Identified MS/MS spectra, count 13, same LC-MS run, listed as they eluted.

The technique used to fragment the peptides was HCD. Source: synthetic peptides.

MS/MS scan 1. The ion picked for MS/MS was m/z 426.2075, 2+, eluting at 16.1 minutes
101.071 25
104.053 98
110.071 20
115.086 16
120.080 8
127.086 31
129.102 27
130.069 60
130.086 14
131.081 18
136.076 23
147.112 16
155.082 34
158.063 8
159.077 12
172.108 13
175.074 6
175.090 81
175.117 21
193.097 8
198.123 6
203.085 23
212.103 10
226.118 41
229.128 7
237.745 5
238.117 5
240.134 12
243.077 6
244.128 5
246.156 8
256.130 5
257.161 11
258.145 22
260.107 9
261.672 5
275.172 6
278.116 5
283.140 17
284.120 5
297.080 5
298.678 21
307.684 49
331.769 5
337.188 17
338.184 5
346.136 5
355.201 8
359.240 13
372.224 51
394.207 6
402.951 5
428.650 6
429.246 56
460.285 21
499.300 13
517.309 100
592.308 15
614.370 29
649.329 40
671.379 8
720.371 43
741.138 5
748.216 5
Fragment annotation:
- 147.112: y1
- 275.172: y2
- 372.224: y3
- 429.246: y4
- 592.308: y5
- 649.329: y6
- 720.371: y7
- 203.085: b2
- 260.107: b3
- 129.102: y1-H2O
- 130.086: y1-NH3
- 257.161: y2-H2O
- 258.145: y2-NH3
- 355.201: y3-NH3
- 175.090: a2
- 278.116: internal GYG
- 283.140: internal GPQ
- 101.071: Imm-Q
- 104.053: Imm-M
- 136.076: Imm-Y
Proposed sequence: MAGYGPQK
Estimated confidence: high, 99%
Mods: none
Precursor error: -0.3 ppm
Residues the ladder does not order: none

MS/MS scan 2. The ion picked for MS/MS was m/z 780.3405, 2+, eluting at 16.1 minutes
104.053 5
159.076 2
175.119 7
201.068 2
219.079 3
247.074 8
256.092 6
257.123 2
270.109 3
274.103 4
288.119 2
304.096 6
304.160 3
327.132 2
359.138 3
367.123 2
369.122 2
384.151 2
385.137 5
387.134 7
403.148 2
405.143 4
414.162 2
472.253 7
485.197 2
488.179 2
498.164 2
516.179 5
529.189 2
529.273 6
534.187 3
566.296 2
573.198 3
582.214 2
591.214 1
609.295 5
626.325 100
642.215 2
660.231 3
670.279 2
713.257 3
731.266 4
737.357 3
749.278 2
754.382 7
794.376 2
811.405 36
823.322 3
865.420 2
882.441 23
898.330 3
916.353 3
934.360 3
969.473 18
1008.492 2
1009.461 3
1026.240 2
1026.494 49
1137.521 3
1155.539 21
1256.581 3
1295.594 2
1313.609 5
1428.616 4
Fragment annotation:
- 175.119: y1
- 304.160: y2
- 472.253: y4
- 529.273: y5
- 626.325: y6
- 754.382: y7
- 811.405: y8
- 882.441: y9
- 969.473: y10
- 1026.494: y11
- 1155.539: y12
- 1256.581: y13
- 1313.609: y14
- 247.074: b2
- 304.096: b3
- 405.143: b4
- 534.187: b5
- 591.214: b6
- 749.278: b8
- 934.360: b10
- 609.295: y6-NH3
- 737.357: y7-NH3
- 794.376: y8-NH3
- 865.420: y9-NH3
- 1008.492: y11-H2O
- 1009.461: y11-NH3
- 1137.521: y12-H2O
- 1295.594: y14-H2O
- 387.134: b4-H2O
- 516.179: b5-H2O
- 573.198: b6-H2O
- 660.231: b7-H2O
- 731.266: b8-H2O
- 916.353: b10-H2O
- 219.079: a2
- 159.076: internal GT
- 256.092: internal DGT-H2O
- 257.123: internal AGQ
- 270.109: internal GTE-H2O
- 274.103: internal DGT
- 288.119: internal GTE
- 403.148: internal DGTE
- 104.053: Imm-M
Proposed sequence: MDGTEGSAGQPGPAER
Estimated confidence: high, 99%
Mods: none
Precursor error: -1.1 ppm
Residues the ladder does not order: M1-D2, P13-A14

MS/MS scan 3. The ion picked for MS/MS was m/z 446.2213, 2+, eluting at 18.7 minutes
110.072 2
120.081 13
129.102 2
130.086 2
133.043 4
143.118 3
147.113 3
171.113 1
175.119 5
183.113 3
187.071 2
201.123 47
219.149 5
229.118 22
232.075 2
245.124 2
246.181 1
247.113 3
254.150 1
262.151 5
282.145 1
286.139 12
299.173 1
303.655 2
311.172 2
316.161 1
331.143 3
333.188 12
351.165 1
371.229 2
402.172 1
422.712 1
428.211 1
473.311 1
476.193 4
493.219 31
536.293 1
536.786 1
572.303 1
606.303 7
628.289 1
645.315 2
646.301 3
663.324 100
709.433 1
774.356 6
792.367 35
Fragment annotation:
- 175.119: y1
- 262.151: y2
- 333.188: y3
- 493.219: y4
- 247.113: y4^2
- 606.303: y5
- 303.655: y5^2
- 663.324: y6
- 792.367: y7
- 229.118: b2
- 286.139: b3
- 245.124: y2-NH3
- 316.161: y3-NH3
- 476.193: y4-NH3
- 645.315: y6-H2O
- 646.301: y6-NH3
- 774.356: y7-H2O
- 201.123: a2
- 143.118: internal GL-CO
- 171.113: internal GL
- 187.071: internal EG
- 232.075: internal C(cam)A
- 331.143: internal GLC(cam)
- 133.043: Imm-C(cam)
Proposed sequence: VEGLC(cam)ASR
Estimated confidence: high, 99%
Mods: carbamidomethylation on C5
Precursor error: +0.1 ppm
Residues the ladder does not order: none

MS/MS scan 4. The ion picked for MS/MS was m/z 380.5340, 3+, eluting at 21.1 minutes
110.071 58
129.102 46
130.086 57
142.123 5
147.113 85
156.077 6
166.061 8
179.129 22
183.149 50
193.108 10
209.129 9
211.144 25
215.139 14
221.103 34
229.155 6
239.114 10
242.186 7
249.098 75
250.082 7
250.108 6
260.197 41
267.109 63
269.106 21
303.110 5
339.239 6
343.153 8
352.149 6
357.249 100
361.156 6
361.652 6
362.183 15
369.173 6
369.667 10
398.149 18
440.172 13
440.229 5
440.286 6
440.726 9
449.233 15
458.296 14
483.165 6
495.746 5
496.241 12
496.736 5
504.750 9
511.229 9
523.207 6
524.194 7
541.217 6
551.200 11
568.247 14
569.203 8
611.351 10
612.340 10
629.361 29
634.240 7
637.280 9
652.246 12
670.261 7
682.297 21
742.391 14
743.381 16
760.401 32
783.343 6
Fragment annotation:
- 147.113: y1
- 260.197: y2
- 357.249: y3
- 179.129: y3^2
- 458.296: y4
- 629.361: y6
- 760.401: y7
- 449.233: y8^2
- 511.229: b4
- 682.297: b6
- 783.343: b7
- 129.102: y1-H2O
- 130.086: y1-NH3
- 242.186: y2-H2O
- 339.239: y3-H2O
- 440.286: y4-H2O
- 611.351: y6-H2O
- 612.340: y6-NH3
- 742.391: y7-H2O
- 743.381: y7-NH3
- 440.229: y8-H2O^2
- 504.750: y9-H2O^2
- 362.183: b3-H2O
- 215.139: a2
- 183.149: internal PL-CO
- 211.144: internal PL
- 239.114: internal EH-CO
- 249.098: internal EH-H2O
- 267.109: internal EH
- 269.106: internal HM
- 303.110: internal MGN
- 398.149: internal EHM
- 440.172: internal HMGN
- 110.071: Imm-H
Proposed sequence: LEHMGNTPLK
Estimated confidence: high, 99%
Mods: none
Precursor error: -0.3 ppm
Residues the ladder does not order: L1-E2, G5-N6

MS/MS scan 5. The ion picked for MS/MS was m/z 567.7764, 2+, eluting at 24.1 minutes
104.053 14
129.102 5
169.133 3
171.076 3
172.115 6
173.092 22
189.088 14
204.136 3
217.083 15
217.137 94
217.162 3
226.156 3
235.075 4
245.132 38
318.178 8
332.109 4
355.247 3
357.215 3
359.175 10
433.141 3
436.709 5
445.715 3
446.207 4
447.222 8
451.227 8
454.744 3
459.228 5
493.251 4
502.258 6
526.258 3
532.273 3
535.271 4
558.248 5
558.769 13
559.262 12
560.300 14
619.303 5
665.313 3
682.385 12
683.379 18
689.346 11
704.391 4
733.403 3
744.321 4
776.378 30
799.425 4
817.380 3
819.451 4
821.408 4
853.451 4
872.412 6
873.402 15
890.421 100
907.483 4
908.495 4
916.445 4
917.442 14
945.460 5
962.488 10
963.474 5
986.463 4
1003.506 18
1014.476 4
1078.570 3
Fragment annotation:
- 204.136: y2
- 318.178: y3
- 447.222: y4
- 560.300: y5
- 689.346: y6
- 776.378: y7
- 890.421: y8
- 445.715: y8^2
- 1003.506: y9
- 502.258: y9^2
- 245.132: b2
- 359.175: b3
- 446.207: b4
- 817.380: b7
- 129.102: y1-H2O
- 872.412: y8-H2O
- 873.402: y8-NH3
- 436.709: y8-H2O^2
- 493.251: y9-H2O^2
- 217.137: a2
- 558.769: precursor-H2O^2
- 559.262: precursor-NH3^2
- 189.088: internal SE-CO
- 217.083: internal SE
- 104.053: Imm-M
Proposed sequence: MLNSELENGK
Estimated confidence: high, 99%
Mods: none
Precursor error: -0.4 ppm
Residues the ladder does not order: G9-K10

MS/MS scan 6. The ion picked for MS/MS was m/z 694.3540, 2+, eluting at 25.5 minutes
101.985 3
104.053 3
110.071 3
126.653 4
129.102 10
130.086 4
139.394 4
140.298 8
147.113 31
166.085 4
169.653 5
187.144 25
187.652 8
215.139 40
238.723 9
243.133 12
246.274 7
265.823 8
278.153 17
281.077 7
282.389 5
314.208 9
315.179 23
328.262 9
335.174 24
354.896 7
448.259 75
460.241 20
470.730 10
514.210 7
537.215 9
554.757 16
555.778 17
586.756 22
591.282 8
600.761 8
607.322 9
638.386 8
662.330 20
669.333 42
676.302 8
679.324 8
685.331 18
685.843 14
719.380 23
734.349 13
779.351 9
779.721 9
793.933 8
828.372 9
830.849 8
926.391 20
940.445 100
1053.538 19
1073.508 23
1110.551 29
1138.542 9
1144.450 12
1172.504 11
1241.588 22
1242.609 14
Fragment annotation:
- 147.113: y1
- 278.153: y2
- 335.174: y3
- 448.259: y4
- 719.380: y7
- 315.179: b3
- 669.333: b7
- 940.445: b10
- 470.730: b10^2
- 1053.538: b11
- 1110.551: b12
- 555.778: b12^2
- 1241.588: b13
- 129.102: y1-H2O
- 130.086: y1-NH3
- 685.843: precursor-NH3^2
- 104.053: Imm-M
Proposed sequence: SARPAADVGDIGMK
Estimated confidence: fairly high, 90%
Mods: none
Precursor error: +0.6 ppm
Residues the ladder does not order: S1-R3, P4-D7, V8-D10

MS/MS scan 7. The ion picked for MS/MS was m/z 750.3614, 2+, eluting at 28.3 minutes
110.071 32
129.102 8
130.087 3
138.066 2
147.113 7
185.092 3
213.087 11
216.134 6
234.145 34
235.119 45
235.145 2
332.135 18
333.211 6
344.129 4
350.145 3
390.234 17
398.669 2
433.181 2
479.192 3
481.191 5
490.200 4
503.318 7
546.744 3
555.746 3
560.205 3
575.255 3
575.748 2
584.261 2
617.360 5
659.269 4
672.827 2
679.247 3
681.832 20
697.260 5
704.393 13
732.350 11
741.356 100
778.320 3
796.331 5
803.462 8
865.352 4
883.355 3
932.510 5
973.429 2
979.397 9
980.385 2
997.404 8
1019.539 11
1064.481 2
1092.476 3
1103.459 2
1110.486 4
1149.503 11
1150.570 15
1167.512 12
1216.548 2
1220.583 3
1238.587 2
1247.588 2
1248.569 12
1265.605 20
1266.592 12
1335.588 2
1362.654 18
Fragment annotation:
- 147.113: y1
- 234.145: y2
- 333.211: y3
- 390.234: y4
- 503.318: y5
- 617.360: y6
- 704.393: y7
- 803.462: y8
- 932.510: y9
- 1019.539: y10
- 1150.570: y11
- 1265.605: y12
- 1362.654: y13
- 681.832: y13^2
- 235.119: b2
- 350.145: b3
- 481.191: b4
- 697.260: b6
- 796.331: b7
- 398.669: b7^2
- 883.355: b8
- 997.404: b9
- 1110.486: b10
- 555.746: b10^2
- 1167.512: b11
- 584.261: b11^2
- 1266.592: b12
- 129.102: y1-H2O
- 130.087: y1-NH3
- 216.134: y2-H2O
- 1247.588: y12-H2O
- 672.827: y13-H2O^2
- 332.135: b3-H2O
- 679.247: b6-H2O
- 778.320: b7-H2O
- 865.352: b8-H2O
- 433.181: b8-H2O^2
- 979.397: b9-H2O
- 980.385: b9-NH3
- 490.200: b9-H2O^2
- 1092.476: b10-H2O
- 546.744: b10-H2O^2
- 1149.503: b11-H2O
- 575.255: b11-H2O^2
- 575.748: b11-NH3^2
- 1248.569: b12-H2O
- 1335.588: b13-H2O
- 1238.587: a12
- 741.356: precursor-H2O^2
- 185.092: internal PD-CO
- 213.087: internal PD
- 344.129: internal PDM
- 560.205: internal PDMSE
- 659.269: internal PDMSEV
- 110.071: Imm-H
Proposed sequence: HPDMSEVSNLGVSK
Estimated confidence: high, 99%
Mods: none
Precursor error: -0.2 ppm
Residues the ladder does not order: none

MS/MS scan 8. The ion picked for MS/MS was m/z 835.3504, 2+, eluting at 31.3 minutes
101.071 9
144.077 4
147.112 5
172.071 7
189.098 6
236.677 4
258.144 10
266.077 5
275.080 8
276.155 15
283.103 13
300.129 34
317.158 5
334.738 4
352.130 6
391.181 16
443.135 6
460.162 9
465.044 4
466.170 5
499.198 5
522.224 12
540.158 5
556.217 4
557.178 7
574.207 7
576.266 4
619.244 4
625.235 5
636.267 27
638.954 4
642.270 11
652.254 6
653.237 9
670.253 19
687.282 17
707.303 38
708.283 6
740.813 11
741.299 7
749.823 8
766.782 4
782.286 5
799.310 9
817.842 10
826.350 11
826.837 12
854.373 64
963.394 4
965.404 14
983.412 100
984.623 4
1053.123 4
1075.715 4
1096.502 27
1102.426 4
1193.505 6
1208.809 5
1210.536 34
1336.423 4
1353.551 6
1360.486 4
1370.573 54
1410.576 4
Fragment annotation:
- 147.112: y1
- 276.155: y2
- 391.181: y3
- 522.224: y4
- 636.267: y5
- 707.303: y6
- 854.373: y7
- 983.412: y8
- 1096.502: y9
- 1210.536: y10
- 1370.573: y11
- 749.823: y12^2
- 172.071: b2
- 300.129: b3
- 460.162: b4
- 574.207: b5
- 687.282: b6
- 963.394: b8
- 258.144: y2-H2O
- 619.244: y5-NH3
- 965.404: y8-H2O
- 1193.505: y10-NH3
- 1353.551: y11-NH3
- 740.813: y12-H2O^2
- 741.299: y12-NH3^2
- 283.103: b3-NH3
- 443.135: b4-NH3
- 557.178: b5-NH3
- 670.253: b6-NH3
- 799.310: b7-NH3
- 144.077: a2
- 826.350: precursor-H2O^2
- 826.837: precursor-NH3^2
- 275.080: internal C(cam)N
- 101.071: Imm-Q
Proposed sequence: NGQC(cam)NIEFANMDEK
Estimated confidence: high, 99%
Mods: carbamidomethylation on C4
Precursor error: -0.6 ppm
Residues the ladder does not order: N1-G2

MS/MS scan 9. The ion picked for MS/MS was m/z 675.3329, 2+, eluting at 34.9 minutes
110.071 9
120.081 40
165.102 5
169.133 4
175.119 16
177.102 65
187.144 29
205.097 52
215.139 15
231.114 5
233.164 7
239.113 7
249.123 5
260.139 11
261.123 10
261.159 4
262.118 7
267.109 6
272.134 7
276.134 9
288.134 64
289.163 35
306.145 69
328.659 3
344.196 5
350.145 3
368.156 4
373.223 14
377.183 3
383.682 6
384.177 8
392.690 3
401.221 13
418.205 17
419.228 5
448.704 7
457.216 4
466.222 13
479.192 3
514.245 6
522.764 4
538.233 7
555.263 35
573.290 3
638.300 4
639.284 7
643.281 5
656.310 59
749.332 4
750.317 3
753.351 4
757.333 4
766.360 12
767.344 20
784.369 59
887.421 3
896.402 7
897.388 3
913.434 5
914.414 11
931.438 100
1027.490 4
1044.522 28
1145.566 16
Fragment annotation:
- 175.119: y1
- 289.163: y2
- 418.205: y3
- 555.263: y4
- 656.310: y5
- 328.659: y5^2
- 784.369: y6
- 392.690: y6^2
- 931.438: y7
- 466.222: y7^2
- 1044.522: y8
- 522.764: y8^2
- 1145.566: y9
- 573.290: y9^2
- 205.097: b2
- 306.145: b3
- 419.228: b4
- 272.134: y2-NH3
- 538.233: y4-NH3
- 638.300: y5-H2O
- 639.284: y5-NH3
- 766.360: y6-H2O
- 767.344: y6-NH3
- 383.682: y6-H2O^2
- 384.177: y6-NH3^2
- 913.434: y7-H2O
- 914.414: y7-NH3
- 457.216: y7-H2O^2
- 1027.490: y8-NH3
- 288.134: b3-H2O
- 401.221: b4-H2O
- 177.102: a2
- 187.144: internal TL-CO
- 215.139: internal TL
- 231.114: internal FT-H2O
- 233.164: internal LF-CO
- 239.113: internal TH
- 249.123: internal FT
- 261.159: internal LF
- 267.109: internal HE
- 276.134: internal FQ
- 350.145: internal THE-H2O
- 368.156: internal THE
- 377.183: internal FQT
- 110.071: Imm-H
- 120.081: Imm-F
Proposed sequence: GFTLFQTHENR
Estimated confidence: high, 99%
Mods: none
Precursor error: -0.9 ppm
Residues the ladder does not order: G1-F2

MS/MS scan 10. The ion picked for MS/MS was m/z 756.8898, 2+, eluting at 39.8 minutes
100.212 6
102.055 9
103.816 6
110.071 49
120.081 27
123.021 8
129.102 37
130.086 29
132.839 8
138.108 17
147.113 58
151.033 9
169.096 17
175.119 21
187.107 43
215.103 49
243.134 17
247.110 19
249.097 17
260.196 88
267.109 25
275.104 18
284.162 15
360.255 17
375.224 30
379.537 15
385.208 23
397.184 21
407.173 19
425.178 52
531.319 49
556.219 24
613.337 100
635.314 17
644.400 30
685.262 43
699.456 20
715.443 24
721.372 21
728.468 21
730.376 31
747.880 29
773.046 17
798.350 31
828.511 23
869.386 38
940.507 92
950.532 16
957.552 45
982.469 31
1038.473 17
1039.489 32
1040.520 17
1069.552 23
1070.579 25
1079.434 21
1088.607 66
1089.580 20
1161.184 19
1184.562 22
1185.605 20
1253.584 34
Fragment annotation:
- 147.113: y1
- 260.196: y2
- 375.224: y3
- 531.319: y5
- 644.400: y6
- 715.443: y7
- 828.511: y8
- 957.552: y9
- 1088.607: y10
- 613.337: y11^2
- 721.372: y13^2
- 425.178: b4
- 556.219: b5
- 685.262: b6
- 798.350: b7
- 869.386: b8
- 982.469: b9
- 1039.489: b10
- 1253.584: b12
- 129.102: y1-H2O
- 130.086: y1-NH3
- 1070.579: y10-H2O
- 407.173: b4-H2O
- 397.184: a4
- 747.880: precursor-H2O^2
- 187.107: internal VD-CO
- 215.103: internal VD
- 243.134: internal EL
- 249.097: internal EH-H2O
- 267.109: internal EH
- 385.208: internal LGVD
- 102.055: Imm-E
- 110.071: Imm-H
Proposed sequence: ASEHMELALGVDLK
Estimated confidence: high, 99%
Mods: none
Precursor error: -0.2 ppm
Residues the ladder does not order: S2-E3

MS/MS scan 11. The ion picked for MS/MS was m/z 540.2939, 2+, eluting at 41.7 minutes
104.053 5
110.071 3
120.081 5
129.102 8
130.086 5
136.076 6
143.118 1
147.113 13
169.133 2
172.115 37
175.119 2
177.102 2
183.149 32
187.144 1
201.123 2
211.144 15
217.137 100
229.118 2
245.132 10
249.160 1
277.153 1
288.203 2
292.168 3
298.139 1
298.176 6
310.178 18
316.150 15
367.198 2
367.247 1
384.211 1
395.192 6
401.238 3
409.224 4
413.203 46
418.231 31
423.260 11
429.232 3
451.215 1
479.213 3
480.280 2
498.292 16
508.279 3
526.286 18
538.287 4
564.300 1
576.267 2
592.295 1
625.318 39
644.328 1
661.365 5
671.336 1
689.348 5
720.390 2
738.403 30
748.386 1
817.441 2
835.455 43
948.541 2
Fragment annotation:
- 147.113: y1
- 310.178: y2
- 423.260: y3
- 538.287: y4
- 625.318: y5
- 738.403: y6
- 835.455: y7
- 418.231: y7^2
- 948.541: y8
- 245.132: b2
- 129.102: y1-H2O
- 130.086: y1-NH3
- 292.168: y2-H2O
- 720.390: y6-H2O
- 817.441: y7-H2O
- 409.224: y7-H2O^2
- 217.137: a2
- 183.149: internal LP-CO
- 201.123: internal LS
- 211.144: internal LP
- 229.118: internal DI
- 249.160: internal IY-CO
- 277.153: internal IY
- 298.139: internal LSD-H2O
- 298.176: internal PLS
- 316.150: internal LSD
- 413.203: internal PLSD
- 429.232: internal LSDI
- 479.213: internal SDIY
- 526.286: internal PLSDI
- 689.348: internal PLSDIY
- 104.053: Imm-M
- 136.076: Imm-Y
Proposed sequence: MLPLSDIYK
Estimated confidence: high, 99%
Mods: none
Precursor error: -0.0 ppm
Residues the ladder does not order: none

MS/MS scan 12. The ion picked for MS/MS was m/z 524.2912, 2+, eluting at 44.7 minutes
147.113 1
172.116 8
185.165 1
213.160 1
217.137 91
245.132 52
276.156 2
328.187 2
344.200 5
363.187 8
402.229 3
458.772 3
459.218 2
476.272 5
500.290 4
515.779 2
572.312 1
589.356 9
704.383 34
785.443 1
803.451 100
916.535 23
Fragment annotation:
- 147.113: y1
- 276.156: y2
- 363.187: y3
- 476.272: y4
- 589.356: y5
- 704.383: y6
- 803.451: y7
- 402.229: y7^2
- 916.535: y8
- 458.772: y8^2
- 245.132: b2
- 344.200: b3
- 572.312: b5
- 785.443: y7-H2O
- 217.137: a2
- 515.779: precursor-NH3^2
- 185.165: internal IV-CO
- 213.160: internal IV
- 328.187: internal IVD
Proposed sequence: MIVDLLSEK
Estimated confidence: high, 99%
Mods: none
Precursor error: -0.3 ppm
Residues the ladder does not order: none

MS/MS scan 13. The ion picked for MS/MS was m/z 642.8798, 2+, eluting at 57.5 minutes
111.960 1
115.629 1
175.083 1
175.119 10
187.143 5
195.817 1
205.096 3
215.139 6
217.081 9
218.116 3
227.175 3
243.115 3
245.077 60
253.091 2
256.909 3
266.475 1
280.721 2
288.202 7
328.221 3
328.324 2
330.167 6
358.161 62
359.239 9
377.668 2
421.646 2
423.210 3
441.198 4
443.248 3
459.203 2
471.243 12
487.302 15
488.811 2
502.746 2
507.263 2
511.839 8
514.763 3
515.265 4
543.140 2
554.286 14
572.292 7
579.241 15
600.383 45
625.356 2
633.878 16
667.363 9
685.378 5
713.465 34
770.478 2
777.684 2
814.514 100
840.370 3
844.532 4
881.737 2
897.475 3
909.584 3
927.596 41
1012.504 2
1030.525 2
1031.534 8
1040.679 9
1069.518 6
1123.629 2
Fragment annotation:
- 175.119: y1
- 288.202: y2
- 359.239: y3
- 487.302: y4
- 600.383: y5
- 713.465: y6
- 814.514: y7
- 927.596: y8
- 1040.679: y9
- 245.077: b2
- 358.161: b3
- 471.243: b4
- 572.292: b5
- 685.378: b6
- 909.584: y8-H2O
- 511.839: y9-H2O^2
- 554.286: b5-H2O
- 667.363: b6-H2O
- 217.081: a2
- 330.167: a3
- 443.248: a4
- 633.878: precursor-H2O^2
- 187.143: internal LT-CO
- 215.139: internal LT
- 227.175: internal LL
- 328.221: internal LLT
Proposed sequence: DELLTIIQAIR
Estimated confidence: high, 99%
Mods: none
Precursor error: +0.1 ppm
Residues the ladder does not order: D1-E2